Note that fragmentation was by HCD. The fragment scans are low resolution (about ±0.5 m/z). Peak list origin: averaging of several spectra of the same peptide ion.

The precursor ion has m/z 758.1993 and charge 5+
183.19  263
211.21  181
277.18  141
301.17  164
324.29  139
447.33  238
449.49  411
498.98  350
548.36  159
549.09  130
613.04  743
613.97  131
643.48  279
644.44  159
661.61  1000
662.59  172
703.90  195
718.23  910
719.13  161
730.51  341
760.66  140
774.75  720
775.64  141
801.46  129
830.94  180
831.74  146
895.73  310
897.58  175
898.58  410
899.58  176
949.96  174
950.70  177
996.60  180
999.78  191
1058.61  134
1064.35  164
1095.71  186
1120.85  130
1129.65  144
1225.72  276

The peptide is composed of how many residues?
32 residues.

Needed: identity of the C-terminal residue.
The residue is lysine (K).

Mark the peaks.
ion	m/z
b2	277.18
y3	447.33
b7^2+	449.49
b8^2+	498.98
b9^2+	548.36
b10^2+	613.04
y5	643.48
b11^2+	661.61
b12^2+	718.23
y6	730.51
b13^2+	774.75
y7	801.46
b14^2+	830.94
b15^2+	895.73
b7	897.58
y8	898.58
y8 isotope	899.58
y16^2+	949.96
b8	996.60
y17^2+	999.78
y9	1058.61
y18^2+	1064.35
b9	1095.71
y19^2+	1120.85
y10	1129.65
y11-NH3	1225.72

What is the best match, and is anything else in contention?
FEVIRHDVVEPILLEVDQIYHLAC[+57.0215]PASPVHYK
Match probability: 99%

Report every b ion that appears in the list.
b2, b7, b8, b9, b10, b11, b12, b13, b14 and b15.

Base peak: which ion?
The ion b11^2+ gives the peak at m/z 661.61; it corresponds to the first 11 residues (FEVIRHDVVEP), charge 2+.

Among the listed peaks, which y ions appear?
y3, y5, y6, y7, y8, y9, y10, y16, y17, y18 and y19.

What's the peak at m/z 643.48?
m/z 643.48 corresponds to y5, i.e. the last 5 residues (PVHYK), charge 1+.